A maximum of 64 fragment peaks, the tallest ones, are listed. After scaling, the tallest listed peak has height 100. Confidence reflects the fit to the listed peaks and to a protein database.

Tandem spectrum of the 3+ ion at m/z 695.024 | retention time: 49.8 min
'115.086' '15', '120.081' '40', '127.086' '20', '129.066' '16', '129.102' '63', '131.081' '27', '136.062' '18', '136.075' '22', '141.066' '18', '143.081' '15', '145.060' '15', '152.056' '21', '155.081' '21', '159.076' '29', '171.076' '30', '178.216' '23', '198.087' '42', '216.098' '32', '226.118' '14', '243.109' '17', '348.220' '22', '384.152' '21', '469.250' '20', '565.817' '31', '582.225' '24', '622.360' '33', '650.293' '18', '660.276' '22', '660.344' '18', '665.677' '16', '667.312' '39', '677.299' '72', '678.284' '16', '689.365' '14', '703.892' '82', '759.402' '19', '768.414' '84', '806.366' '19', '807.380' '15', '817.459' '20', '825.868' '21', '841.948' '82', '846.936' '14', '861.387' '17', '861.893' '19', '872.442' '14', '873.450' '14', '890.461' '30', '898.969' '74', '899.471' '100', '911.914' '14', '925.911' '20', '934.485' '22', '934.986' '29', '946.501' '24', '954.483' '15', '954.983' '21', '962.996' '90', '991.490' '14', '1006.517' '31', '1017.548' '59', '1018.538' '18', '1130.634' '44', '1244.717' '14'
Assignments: {"y6+": 689.365, "y7+ +K": 817.459, "y8+ +E": 946.501, "y9+ +A": 1017.548, "y10+ +I": 1130.634, "y10++": 565.817, "y11++ +I": 622.360, "y12++ +Y": 703.892, "y13++ +E": 768.414, "y14++ +F": 841.948, "y15++ +N": 898.969, "y16++ +A": 934.485, "y17++ +G": 962.996, "y18++ +S": 1006.517, "b2+ +AS": 159.076, "b3+ +G": 216.098, "b7+": 677.299, "y13-H2O++": 759.402, "y15-NH3++": 890.461, "y17-NH3++": 954.483, "b2-H2O+": 141.066, "b3-H2O+": 198.087, "b5-NH3+": 384.152, "a2+": 131.081, "int GA": 129.066, "int SG": 145.060, "int GAN": 243.109, "immonium F": 120.081, "immonium Y": 136.075, "y15++ M+1": 899.471, "y16++ M+1": 934.986, "y17-NH3++ M+1": 954.983}
Candidate: ASGANFEYIIAEKRGKNNT
Probability correct: 0.99
Runners-up: none in contention
Modified residues: none
Molecular formula: C90H143N27O30
Calculated monoisotopic mass: 2082.0494 Da
Matched intensity: 66%
Bonds covered: 13 of 18
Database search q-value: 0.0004
From protein: Enoyl-CoA hydratase, mitochondrial (ECHS1, P30084)
Species: Homo sapiens
Precursor neutral mass: 2082.050 Da

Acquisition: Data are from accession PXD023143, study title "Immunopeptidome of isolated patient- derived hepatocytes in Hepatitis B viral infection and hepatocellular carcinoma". Sample source (organism): Homo sapiens. Experimental condition: extract: HLA-I bound peptides (immunoprecipitation). The experiment did not involve protease digestion of the sample. MS2 spectra: HCD, acquired on Orbitrap Fusion Lumos.